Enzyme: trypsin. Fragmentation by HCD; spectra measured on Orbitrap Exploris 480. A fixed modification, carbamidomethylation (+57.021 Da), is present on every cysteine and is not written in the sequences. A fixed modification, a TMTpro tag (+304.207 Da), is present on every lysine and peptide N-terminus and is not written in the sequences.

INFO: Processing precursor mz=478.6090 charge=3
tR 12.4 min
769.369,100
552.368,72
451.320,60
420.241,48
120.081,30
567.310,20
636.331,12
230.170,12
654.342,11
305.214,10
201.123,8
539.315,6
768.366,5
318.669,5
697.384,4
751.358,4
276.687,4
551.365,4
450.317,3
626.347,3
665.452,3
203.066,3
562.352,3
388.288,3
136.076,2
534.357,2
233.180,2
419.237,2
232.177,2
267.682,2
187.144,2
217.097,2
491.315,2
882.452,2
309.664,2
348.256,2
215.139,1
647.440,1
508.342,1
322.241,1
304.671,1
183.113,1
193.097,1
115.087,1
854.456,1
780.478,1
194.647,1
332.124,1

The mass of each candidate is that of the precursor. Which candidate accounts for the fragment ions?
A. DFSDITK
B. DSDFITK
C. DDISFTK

A, peptide DFSDITK. b and y ions matched to peaks: 10 for A, 7 for B and 5 for C.

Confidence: 99%
Peak annotations:
451.320: y1
552.368: y2
276.687: y2++
665.452: y3
780.478: y4
420.241: b1
567.310: b2
654.342: b3
769.369: b4
882.452: b5
534.357: y2-H2O
267.682: y2-H2O++
647.440: y3-H2O
636.331: b3-H2O
751.358: b4-H2O
539.315: a2
626.347: a3
854.456: a5
187.144: internal IT-CO
203.066: internal SD
215.139: internal IT
120.081: imm(F)
305.214: whole tag